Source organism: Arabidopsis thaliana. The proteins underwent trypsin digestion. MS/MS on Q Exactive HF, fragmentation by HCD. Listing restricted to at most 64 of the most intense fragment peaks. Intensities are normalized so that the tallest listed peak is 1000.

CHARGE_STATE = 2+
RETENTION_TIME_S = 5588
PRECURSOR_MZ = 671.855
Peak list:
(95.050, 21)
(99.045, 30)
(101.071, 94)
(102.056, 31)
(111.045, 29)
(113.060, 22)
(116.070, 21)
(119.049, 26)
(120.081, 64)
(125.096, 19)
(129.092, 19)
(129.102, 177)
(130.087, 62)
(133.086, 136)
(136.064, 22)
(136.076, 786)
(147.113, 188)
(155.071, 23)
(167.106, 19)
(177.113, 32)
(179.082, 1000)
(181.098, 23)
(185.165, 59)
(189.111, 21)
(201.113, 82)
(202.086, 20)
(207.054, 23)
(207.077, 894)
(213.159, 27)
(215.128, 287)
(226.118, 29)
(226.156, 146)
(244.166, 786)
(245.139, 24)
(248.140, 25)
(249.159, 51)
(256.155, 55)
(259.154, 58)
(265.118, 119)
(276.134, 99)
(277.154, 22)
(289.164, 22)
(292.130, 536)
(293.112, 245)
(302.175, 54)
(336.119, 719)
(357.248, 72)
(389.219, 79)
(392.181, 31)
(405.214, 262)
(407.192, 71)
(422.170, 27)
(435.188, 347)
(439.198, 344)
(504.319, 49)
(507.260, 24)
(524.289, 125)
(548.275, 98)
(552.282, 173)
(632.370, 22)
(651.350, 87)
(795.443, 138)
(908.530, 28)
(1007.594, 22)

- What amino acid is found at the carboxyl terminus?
  It is lysine (K).

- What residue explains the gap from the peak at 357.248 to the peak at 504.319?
  A gap of 147.071 fits phenylalanine (F), residue mass 147.068.

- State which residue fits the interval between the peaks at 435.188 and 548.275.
  The residue mass of leucine or isoleucine (L/I) is 113.084, which matches the gap of 113.087.

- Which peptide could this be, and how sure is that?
  [Carbamyl]-YEVIYQFIPK
Estimated probability: 90%

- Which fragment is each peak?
  179.082 is a1; 207.077 is b1; 136.076 is immonium Y; 244.166 is y2; 336.119 is b2; 292.130 is internal-YQ; 435.188 is b3; 439.198 is internal-YQF; 405.214 is internal-IYQ; 147.113 is y1; 129.102 is y1-H2O; 552.282 is internal-IYQF; 226.156 is y2-H2O; 795.443 is y6; 276.134 is internal-QF; 548.275 is b4; 101.071 is immonium Q; 389.219 is internal-QFI; 357.248 is y3; 407.192 is a3; 120.081 is immonium F; 130.087 is y1-NH3; 185.165 is internal-VI-CO; 249.159 is internal-IY-CO; 504.319 is y4; 102.056 is immonium E; 908.530 is y7; 213.159 is internal-VI; 248.140 is internal-QF-CO; 277.154 is internal-IY; 1007.594 is y8

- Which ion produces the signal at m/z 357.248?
  You are looking at y3 at m/z 357.248, which corresponds to the last 3 residues (IPK), charge 1+.

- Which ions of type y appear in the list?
  y1, y2, y3, y4, y6, y7 and y8.

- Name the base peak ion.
  The identity of the m/z 179.082 peak is a1: the first residue (Y), charge 1+, minus CO.

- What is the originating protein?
  (thale cress) hypothetical protein (AT9943_LOCUS1287, A0A7G2DQT2), residues 121 to 130; it is shared, with other genes numbering 2.